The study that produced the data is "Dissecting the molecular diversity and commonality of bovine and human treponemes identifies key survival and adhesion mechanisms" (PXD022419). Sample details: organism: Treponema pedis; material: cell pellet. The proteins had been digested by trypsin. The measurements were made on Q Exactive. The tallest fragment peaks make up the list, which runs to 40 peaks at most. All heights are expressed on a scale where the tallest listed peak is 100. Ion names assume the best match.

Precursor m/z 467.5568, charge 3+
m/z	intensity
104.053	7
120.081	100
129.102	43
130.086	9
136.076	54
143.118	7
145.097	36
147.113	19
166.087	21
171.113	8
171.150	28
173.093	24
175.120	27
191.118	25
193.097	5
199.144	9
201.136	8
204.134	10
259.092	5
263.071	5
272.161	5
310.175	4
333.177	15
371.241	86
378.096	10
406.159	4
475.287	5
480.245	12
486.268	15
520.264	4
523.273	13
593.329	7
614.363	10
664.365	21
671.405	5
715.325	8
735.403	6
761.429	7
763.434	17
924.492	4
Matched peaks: 175.120 y1 | 371.241 y3 | 486.268 y4 | 614.363 y5 | 761.429 y6 | 924.492 y7 | 520.264 y8²⁺ | 263.071 M[Oxidation]D internal | 378.096 M[Oxidation]DD internal | 104.053 imm. M | 120.081 imm. F | 136.076 imm. Y
Proposed sequence: VM[Oxidation]DDYFKDPVR (99%)
Formula: C62H93N15O20S; Theoretical neutral mass: 1399.6442 Da; Error: +3.1 ppm; Explained intensity: 46%; Bonds covered: 7 of 10; Observed mass: 1399.649 Da
Looks chimeric with: TAVALFADK (2+), giving 147.113 y1 | 173.093 b2 | 272.161 b3 | 333.177 y3 | 480.245 y4 | 593.329 y5 | 664.365 y6 | 763.434 y7